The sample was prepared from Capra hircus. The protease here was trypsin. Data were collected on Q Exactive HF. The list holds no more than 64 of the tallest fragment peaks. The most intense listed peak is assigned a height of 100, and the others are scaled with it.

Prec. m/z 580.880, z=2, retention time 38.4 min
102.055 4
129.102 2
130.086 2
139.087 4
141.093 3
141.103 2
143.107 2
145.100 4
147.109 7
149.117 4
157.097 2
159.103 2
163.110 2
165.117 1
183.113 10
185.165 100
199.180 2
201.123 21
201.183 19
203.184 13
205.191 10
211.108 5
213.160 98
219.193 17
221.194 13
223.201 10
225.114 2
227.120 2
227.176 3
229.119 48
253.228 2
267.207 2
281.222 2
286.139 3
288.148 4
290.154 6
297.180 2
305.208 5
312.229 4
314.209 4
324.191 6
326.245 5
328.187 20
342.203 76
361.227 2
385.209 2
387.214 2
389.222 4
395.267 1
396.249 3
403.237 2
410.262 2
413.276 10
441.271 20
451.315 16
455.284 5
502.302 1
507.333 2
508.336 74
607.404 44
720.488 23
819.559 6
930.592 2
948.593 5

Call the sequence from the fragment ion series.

The uncharged mass of the precursor at m/z 580.880 (2+) is 1159.745 Da.

Starting from water plus a proton (19.018), the y series reads from the C-terminus:
y1 451.315: +432.297 = K(+304.21)
y2 508.336: +57.021 = G
y3 607.404: +99.068 = V
y4 720.488: +113.084 = L/I
y5 819.559: +99.071 = V
y6 948.593: +129.034 = E
Spacing between the final y ion and MH+: 212.16 = tentatively L/I + V, order unknown

b series, read from the N-terminus, starting from a proton (1.007):
b2 213.160: +212.153 = tentatively L/I + V, order unknown
b3 342.203: +129.043 = E
b4 441.271: +99.068 = V

These steps get as far as <212.153>EVLVGK[iTRAQ8plex], leaving the gaps open. Any L could be I.

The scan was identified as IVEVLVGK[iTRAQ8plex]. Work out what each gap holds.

The gap of 212.153 is IV, calculated 212.152.
Calculated mass 1159.748 Da; observed 1159.745 Da.

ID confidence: 0.99
Fragment annotation: 102.06 = E immonium; 129.10 = int. VG-CO; 157.10 = int. VG; 185.17 = a2; 201.12 = int. VE-CO; 211.11 = int. VE-H2O; 213.16 = b2; 229.12 = int. VE; 312.23 = int. VLV; 314.21 = a3; 324.19 = b3-H2O; 328.19 = int. VEV; 342.20 = b3; 413.28 = a4; 441.27 = b4; 451.32 = y1; 508.34 = y2; 607.40 = y3; 720.49 = y4; 819.56 = y5; 930.59 = y6-H2O; 948.59 = y6